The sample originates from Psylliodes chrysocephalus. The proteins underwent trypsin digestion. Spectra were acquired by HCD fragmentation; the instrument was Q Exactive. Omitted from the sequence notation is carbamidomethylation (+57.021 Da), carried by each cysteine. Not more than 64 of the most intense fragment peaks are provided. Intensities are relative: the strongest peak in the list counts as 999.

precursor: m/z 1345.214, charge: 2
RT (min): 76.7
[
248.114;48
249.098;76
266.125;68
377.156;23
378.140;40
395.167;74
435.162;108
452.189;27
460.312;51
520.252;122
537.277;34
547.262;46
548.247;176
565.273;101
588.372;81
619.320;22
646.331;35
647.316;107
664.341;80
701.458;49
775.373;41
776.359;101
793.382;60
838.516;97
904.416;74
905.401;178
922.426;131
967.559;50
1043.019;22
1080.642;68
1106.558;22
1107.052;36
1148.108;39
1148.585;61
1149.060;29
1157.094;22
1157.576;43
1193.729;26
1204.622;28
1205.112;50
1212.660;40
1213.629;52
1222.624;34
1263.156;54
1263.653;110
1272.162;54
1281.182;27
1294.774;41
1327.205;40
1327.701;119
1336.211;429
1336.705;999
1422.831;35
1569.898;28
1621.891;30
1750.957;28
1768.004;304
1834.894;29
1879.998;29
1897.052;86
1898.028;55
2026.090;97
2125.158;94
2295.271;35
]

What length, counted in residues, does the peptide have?
23 residues long.

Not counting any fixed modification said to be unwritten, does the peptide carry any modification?
Negative.

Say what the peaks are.
precursor-NH3++ = 1336.705 | precursor-H2O++ = 1336.211 | y15 = 1768.004 | b8-NH3 = 905.401 | b5-NH3 = 548.247 | b8 = 922.426 | b22-NH3++ = 1263.653 | b4-NH3 = 435.162 | b6-NH3 = 647.316 | b5 = 565.273 | b7-NH3 = 776.359 | y7 = 838.516 | y17 = 2026.090 | y18 = 2125.158 | y16 = 1897.052 | y5 = 588.372 | b6 = 664.341 | b2-NH3 = 249.098 | b8-H2O = 904.416 | b3 = 395.167 | b2 = 266.125 | y9 = 1080.642 | b7 = 793.382 | b22++ = 1272.162 | b22-H2O++ = 1263.156 | b21-H2O++ = 1213.629 | y4 = 460.312 | y8 = 967.559 | y6 = 701.458 | b2-H2O = 248.114 | b5-H2O = 547.262 | b20-NH3++ = 1157.576 | b7-H2O = 775.373 | y11 = 1294.774 | b3-NH3 = 378.140 | y21++ = 1212.660 | b19-NH3++ = 1107.052 | b6-H2O = 646.331 | y12 = 1422.831 | y20 = 2295.271 | b21++ = 1222.624 | a5 = 537.277 | b16-NH3 = 1834.894 | y13 = 1569.898 | y22++ = 1281.182 | b4 = 452.189 | y10 = 1193.729 | b3-H2O = 377.156 | b19-H2O++ = 1106.558 | b18-NH3++ = 1043.019

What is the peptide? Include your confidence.
QHEGIVEEPTFQTILEHIQTLVK, confident, 99%

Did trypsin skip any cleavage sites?
The peptide contains none.

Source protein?
Uncharacterized protein (PSYICH_LOCUS1754, A0A9P0CJC7), residues 115 to 137.

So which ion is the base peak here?
mz=1336.705; ion=precursor-NH3++; description=the whole peptide after loss of ammonia